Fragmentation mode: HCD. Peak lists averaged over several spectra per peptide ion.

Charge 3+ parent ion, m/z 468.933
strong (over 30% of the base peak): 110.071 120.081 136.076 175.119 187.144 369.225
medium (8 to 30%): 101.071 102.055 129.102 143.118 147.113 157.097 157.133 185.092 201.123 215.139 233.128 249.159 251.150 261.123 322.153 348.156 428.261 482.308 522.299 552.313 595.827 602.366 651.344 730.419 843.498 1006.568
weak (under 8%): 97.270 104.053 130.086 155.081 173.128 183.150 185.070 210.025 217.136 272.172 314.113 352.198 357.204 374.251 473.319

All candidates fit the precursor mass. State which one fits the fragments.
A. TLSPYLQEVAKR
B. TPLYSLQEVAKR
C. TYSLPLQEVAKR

Candidate A. Matched fragment ions of the b and y series: 10 for A, 6 for B and 6 for C.

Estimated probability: 0.99
Peaks accounted for:
ion	m/z
a2	187.144
imm Y	136.076
y1	175.119
b2	215.139
y6	730.419
internal PY-CO	233.128
y7	843.498
imm Q	101.071
internal PY	261.123
internal SP-CO	157.097
y5	602.366
internal SPY	348.156
y9^2+	552.313
y10^2+	595.827
internal SP	185.092
internal LS	201.123
imm E	102.055
y8	1006.568
y3	374.251
y4	473.319
y6-NH3^2+	357.204
internal LS-CO	173.128